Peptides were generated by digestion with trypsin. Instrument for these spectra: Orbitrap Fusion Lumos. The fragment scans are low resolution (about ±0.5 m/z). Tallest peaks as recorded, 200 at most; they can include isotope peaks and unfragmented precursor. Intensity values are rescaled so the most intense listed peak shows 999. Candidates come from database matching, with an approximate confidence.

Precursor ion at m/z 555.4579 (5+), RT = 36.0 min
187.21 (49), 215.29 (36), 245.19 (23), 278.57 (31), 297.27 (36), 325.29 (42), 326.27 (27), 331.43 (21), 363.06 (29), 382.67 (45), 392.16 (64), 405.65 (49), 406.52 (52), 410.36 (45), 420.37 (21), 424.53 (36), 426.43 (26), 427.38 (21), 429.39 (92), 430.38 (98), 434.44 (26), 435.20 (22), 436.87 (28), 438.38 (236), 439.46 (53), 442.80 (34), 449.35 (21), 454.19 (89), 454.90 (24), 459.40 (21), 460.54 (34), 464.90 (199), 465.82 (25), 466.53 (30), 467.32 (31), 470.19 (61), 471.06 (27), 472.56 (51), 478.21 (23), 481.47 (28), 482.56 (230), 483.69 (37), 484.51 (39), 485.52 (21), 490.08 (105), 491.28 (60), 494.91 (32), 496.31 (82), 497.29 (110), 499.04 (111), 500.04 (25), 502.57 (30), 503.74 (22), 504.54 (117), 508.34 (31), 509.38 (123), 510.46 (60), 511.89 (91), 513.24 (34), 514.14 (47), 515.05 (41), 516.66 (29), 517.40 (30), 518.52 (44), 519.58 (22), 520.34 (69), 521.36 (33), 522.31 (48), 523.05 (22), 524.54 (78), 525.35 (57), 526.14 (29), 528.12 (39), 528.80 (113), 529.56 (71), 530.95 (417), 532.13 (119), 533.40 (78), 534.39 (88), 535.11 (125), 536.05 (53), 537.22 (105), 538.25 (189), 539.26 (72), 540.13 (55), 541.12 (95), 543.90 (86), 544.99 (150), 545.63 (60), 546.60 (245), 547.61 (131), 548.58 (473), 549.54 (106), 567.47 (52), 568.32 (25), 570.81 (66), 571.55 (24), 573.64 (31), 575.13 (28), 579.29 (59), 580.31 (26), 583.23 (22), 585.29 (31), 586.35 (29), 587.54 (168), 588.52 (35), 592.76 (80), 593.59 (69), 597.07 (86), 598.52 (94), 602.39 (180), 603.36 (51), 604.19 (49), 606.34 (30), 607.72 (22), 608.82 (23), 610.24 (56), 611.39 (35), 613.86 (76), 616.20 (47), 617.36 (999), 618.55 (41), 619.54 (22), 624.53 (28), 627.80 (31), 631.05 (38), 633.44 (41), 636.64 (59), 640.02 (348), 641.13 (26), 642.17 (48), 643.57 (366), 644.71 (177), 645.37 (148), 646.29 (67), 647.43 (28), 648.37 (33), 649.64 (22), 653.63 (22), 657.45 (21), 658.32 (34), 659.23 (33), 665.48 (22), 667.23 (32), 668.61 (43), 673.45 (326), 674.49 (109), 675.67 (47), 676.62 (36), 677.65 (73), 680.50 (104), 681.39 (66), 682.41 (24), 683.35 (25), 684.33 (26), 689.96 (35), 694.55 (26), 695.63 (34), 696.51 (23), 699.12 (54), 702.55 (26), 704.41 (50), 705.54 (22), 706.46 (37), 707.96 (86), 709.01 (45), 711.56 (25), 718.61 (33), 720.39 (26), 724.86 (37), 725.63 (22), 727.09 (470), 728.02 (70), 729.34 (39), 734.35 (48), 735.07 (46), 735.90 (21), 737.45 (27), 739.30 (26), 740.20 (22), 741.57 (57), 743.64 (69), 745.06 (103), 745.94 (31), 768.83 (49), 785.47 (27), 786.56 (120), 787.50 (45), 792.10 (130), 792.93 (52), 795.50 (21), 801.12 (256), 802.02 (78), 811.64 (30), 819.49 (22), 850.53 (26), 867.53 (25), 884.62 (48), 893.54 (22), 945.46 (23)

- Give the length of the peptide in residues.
  Length: 25 residues.

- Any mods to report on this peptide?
  None to report.

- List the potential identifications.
  RKFDDGEDPLDAETQQGGGSNPFHR
Match probability: 99%

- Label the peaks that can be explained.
  464.90: y9^2+, 592.76: y11^2+ +QQ, 643.57: y12^2+ +T, 429.39: y12^3+, 707.96: y13^2+ +E, 801.12: y15^2+ +DA, 534.39: y15^3+, 482.56: b8^2+, 587.54: b10^2+ +PL, 680.50: b12^2+ +DA, 454.19: b12^3+, 745.06: b13^2+ +E, 673.45: b19^3+, 538.25: y4-18, 786.56: b14-18^2+, 530.95: b9^2+ or b14^3+, 539.26: y4-18 isotope

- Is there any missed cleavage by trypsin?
  2 (after R1 and K2).

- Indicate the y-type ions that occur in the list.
  y9, y11, y12, y13 and y15.

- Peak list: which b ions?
  b8, b10, b12, b13 and b19.

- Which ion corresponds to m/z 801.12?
  The ion y15^2+ accounts for m/z 801.12: the last 15 residues (DAETQQGGGSNPFHR), charge 2+.